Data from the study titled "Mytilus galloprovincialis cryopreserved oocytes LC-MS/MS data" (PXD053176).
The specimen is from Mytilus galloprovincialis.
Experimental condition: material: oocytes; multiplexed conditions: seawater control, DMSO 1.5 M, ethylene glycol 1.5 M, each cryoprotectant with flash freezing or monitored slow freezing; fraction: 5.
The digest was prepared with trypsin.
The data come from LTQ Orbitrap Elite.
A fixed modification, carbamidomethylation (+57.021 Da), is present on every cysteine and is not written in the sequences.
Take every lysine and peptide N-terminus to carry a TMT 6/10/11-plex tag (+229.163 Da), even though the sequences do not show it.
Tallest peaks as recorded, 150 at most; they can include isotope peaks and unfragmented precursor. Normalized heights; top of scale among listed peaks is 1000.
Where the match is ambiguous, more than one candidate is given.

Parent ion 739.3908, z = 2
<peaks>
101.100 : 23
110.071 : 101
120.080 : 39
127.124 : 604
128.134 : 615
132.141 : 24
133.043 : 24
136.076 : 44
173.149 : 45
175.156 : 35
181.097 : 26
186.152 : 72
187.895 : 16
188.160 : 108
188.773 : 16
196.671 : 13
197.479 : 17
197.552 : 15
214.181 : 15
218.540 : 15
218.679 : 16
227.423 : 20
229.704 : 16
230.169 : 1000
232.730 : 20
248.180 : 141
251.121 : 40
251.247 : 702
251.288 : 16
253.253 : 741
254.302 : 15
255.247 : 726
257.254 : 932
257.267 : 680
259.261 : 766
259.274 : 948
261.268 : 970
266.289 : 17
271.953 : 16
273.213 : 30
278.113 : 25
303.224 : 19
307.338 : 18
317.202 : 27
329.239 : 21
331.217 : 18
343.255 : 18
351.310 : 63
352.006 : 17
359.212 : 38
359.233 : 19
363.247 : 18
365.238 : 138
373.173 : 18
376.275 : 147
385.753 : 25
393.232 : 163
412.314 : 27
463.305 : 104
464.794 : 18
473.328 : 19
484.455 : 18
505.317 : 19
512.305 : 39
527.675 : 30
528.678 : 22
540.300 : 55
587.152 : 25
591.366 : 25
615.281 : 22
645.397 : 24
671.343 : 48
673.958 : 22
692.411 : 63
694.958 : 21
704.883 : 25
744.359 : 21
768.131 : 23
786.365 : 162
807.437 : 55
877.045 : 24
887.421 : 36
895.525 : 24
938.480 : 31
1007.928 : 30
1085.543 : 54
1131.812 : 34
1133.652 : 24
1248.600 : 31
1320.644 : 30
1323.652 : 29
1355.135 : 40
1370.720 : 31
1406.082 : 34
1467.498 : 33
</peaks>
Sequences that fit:
1. YFMDTQSK, probability 0.90
Modified residues: only the fixed ones; Chemical formula: C61[13C]8H106N12[15N]2O19S; Mass error: -1.2 ppm; Intensity explained: 29%; Species: Mytilus galloprovincialis; Neutral mass: 1476.767 Da; Order not shown by the fragments: none
Explained peaks:
imm. F: 120.080
tag reporter: 127.124
tag reporter: 128.134
imm. Y: 136.076
whole tag: 230.169
a_1: 365.238
y_1: 376.275
b_1: 393.232
y_2: 463.305
a_2: 512.305
b_2: 540.300
y_3: 591.366
b_3: 671.343
y_4: 692.411
b_4: 786.365
y_5: 807.437
b_5: 887.421
y_6: 938.480
y_7: 1085.543